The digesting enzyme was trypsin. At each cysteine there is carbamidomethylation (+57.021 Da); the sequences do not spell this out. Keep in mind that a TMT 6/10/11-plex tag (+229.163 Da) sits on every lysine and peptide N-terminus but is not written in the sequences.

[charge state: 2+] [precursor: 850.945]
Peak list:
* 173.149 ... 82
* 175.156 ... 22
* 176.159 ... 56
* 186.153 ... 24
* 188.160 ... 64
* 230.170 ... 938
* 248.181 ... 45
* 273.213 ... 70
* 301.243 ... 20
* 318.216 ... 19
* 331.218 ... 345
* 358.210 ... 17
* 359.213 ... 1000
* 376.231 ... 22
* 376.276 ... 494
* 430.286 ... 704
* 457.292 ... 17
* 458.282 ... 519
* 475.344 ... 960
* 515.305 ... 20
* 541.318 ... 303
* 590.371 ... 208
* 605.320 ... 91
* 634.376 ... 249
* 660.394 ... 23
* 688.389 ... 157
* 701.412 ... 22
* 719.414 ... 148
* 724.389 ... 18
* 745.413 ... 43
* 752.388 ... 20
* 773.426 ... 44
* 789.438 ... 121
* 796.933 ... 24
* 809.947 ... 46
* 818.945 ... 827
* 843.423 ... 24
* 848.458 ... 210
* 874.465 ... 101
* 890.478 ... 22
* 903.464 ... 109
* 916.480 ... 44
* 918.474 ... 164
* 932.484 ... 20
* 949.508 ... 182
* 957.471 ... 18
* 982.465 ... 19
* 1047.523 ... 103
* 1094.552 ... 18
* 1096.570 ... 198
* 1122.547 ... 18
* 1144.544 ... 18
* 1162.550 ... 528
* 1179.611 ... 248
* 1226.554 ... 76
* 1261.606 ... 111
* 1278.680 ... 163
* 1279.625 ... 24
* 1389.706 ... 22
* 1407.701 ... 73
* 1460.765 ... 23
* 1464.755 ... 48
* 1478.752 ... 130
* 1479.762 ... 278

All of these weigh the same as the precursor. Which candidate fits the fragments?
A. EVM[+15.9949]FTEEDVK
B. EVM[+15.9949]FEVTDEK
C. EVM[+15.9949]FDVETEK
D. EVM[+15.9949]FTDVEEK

EVM[+15.9949]FTEEDVK, candidate A. Matched b and y ions by option: 13 for A, 7 for B, 7 for C and 8 for D.

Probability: 99%
Peak annotations: 376.276 = y1 | 475.344 = y2 | 590.371 = y3 | 719.414 = y4 | 848.458 = y5 | 949.508 = y6 | 1096.570 = y7 | 359.213 = b1 | 458.282 = b2 | 605.320 = b3 | 752.388 = b4 | 982.465 = b6 | 1226.554 = b8 | 701.412 = y4-H2O | 932.484 = y6-NH3 | 1179.611 = y8-CH4SO | 1278.680 = y9-CH4SO | 541.318 = b3-CH4SO | 688.389 = b4-CH4SO | 789.438 = b5-CH4SO | 918.474 = b6-CH4SO | 1047.523 = b7-CH4SO | 1162.550 = b8-CH4SO | 331.218 = a1 | 430.286 = a2 | 724.389 = a4 | 818.945 = p-CH4SO^2+ | 230.170 = cleaved tag